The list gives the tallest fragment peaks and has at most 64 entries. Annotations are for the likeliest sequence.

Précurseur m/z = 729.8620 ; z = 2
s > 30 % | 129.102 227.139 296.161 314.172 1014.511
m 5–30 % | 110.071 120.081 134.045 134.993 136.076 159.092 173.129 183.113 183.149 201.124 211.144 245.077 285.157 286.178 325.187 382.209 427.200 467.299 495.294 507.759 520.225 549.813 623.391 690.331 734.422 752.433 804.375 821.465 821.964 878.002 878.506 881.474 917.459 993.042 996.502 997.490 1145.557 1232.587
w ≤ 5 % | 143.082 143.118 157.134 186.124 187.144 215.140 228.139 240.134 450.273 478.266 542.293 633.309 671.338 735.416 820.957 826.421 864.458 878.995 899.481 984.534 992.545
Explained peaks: [(134.045, "y1+ +D"), (520.225, "y4+ +KEE"), (633.309, "y5+ +L"), (690.331, "y6+ +G"), (804.375, "y7+ +N"), (917.459, "y8+ +L"), (1014.511, "y9+ +P"), (507.759, "y9++"), (1145.557, "y10+ +M"), (1232.587, "y11+ +S"), (227.139, "b2+ +(+42.01)-AL"), (314.172, "b3+ +S"), (826.421, "b8+"), (245.077, "y2-H2O+"), (996.502, "y9-H2O+"), (997.490, "y9-NH3+"), (296.161, "b3-H2O+"), (427.200, "b4-H2O+"), (286.178, "a3+"), (173.129, "internal LS-CO"), (183.113, "internal LS-H2O"), (183.149, "internal PL-CO"), (201.124, "internal LS"), (211.144, "internal PL"), (285.157, "internal LNG"), (325.187, "internal PLN"), (382.209, "internal PLNG"), (495.294, "internal PLNGL"), (623.391, "internal PLNGLK")]
Sequence: (+42.01)-ALSMPLNGLKEED (99%)
Molecular formula: C62H103N15O23S; Calculated monoisotopic mass: 1457.7072 Da; Explained intensity: 62%; Backbone bonds with an ion: 9 of 12; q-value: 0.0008; Species: Homo sapiens; Measured neutral mass: 1457.709 Da

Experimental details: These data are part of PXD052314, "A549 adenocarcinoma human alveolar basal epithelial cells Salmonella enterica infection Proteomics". Species in the dataset: Escherichia coli and Homo sapiens. Experimental condition: strain: A549; material: cells. Peptides analyzed as is, no protease digest. The peptide ions were fragmented by HCD; the mass spectrometer was Orbitrap Exploris 480.